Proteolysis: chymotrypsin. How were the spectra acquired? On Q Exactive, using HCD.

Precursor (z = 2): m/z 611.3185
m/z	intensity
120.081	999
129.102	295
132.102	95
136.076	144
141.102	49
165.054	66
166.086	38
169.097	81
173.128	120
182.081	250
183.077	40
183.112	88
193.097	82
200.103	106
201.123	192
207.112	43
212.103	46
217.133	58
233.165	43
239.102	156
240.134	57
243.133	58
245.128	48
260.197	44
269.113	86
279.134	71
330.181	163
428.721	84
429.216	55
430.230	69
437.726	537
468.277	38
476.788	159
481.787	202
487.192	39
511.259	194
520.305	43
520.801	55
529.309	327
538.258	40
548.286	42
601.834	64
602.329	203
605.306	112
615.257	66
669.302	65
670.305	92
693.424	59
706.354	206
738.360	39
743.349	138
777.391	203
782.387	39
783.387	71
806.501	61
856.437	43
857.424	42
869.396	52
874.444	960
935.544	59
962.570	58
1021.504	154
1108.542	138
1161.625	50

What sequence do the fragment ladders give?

The neutral mass is 1220.622 Da for the 2+ precursor at m/z 611.3185.

y ions read from the C-terminal end; the starting point is water plus a proton (19.018):
y1 132.102: +113.084 = L/I
y2 260.197: +128.095 = K
y4 548.286: +288.089 = possibly C(+57.02) + Q (order not shown)
y5 605.306: +57.020 = G
y6 706.354: +101.048 = T
y7 777.391: +71.037 = A
y8 874.444: +97.053 = P
y9 1021.504: +147.060 = F
y10 1108.542: +87.038 = S
How far from the last y ion to MH+? 113.09 = L/I

Partial sequence: LSFPATG[288.089]KL. I and L are not distinguished.

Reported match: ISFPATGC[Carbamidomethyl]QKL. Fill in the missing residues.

C[Carbamidomethyl]Q weighs 288.089, for the gap of 288.089.
Its calculated mass is 1220.622 Da, and the precursor gives 1220.622.

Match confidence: 0.99
Fragment assignments: 120.08 imm. F, 132.10 y1, 141.10 int. PA-28, 169.10 int. PA, 173.13 a2, 183.11 b2-18, 201.12 b2, 217.13 int. FP-28, 245.13 int. FP, 260.20 y2, 330.18 b3-18, 428.72 y8-18^2, 429.22 y8-17^2, 437.73 y8^2, 511.26 y9^2, 548.29 y4, 605.31 y5, 615.26 int. PATGC[Carbamidomethyl]Q, 706.35 y6, 777.39 y7, 856.44 y8-18, 857.42 y8-17, 874.44 y8, 1021.50 y9, 1108.54 y10